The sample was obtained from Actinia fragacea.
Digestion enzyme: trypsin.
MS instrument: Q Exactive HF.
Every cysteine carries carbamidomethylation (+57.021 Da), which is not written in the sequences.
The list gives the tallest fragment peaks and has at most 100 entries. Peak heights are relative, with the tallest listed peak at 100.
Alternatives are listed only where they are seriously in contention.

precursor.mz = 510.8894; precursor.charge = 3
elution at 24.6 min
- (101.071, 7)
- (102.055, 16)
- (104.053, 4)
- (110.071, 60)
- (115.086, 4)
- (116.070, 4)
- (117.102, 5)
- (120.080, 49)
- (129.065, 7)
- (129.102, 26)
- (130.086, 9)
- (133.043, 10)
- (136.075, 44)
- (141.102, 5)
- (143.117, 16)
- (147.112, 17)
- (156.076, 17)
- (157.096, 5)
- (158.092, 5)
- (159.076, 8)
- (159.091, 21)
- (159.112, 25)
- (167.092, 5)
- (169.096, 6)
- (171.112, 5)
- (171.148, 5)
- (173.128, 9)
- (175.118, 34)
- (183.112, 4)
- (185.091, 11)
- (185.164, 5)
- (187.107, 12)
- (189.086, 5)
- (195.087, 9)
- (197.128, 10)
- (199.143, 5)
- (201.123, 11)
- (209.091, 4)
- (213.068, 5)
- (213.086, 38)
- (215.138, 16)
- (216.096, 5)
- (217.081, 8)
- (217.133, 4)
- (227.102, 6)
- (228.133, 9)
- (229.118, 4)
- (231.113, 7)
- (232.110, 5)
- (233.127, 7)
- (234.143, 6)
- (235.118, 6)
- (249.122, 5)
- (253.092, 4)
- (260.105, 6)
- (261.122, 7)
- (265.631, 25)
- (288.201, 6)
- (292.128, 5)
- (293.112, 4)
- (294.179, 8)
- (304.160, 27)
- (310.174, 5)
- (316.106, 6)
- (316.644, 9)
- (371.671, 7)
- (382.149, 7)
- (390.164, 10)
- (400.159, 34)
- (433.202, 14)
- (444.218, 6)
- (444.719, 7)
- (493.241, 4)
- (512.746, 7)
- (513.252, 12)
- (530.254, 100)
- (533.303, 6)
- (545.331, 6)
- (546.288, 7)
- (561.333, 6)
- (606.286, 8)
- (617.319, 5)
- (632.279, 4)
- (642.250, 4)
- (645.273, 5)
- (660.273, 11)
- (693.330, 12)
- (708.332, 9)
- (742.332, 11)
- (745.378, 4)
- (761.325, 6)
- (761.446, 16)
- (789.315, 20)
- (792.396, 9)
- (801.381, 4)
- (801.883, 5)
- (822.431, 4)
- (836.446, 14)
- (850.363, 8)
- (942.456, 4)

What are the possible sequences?
FDHPYEPDPEER - very strong, 99%

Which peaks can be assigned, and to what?
175.118 [y1] | 304.160 [y2] | 433.202 [y3] | 530.254 [y4] | 265.631 [y4++] | 742.332 [y6] | 371.671 [y6++] | 400.159 [b3] | 660.273 [b5] | 789.315 [b6] | 158.092 [y1-NH3] | 382.149 [b3-H2O] | 632.279 [a5] | 761.325 [a6] | 390.164 [internal PYE] | 102.055 [imm E] | 110.071 [imm H] | 120.080 [imm F] | 136.075 [imm Y]

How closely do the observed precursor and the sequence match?
Error +2.7 ppm vs. calculated m/z 510.8880.

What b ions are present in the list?
b3, b5 and b6.

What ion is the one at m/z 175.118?
The peak at m/z 175.118 comes from y1, that is, the last residue (R), charge 1+.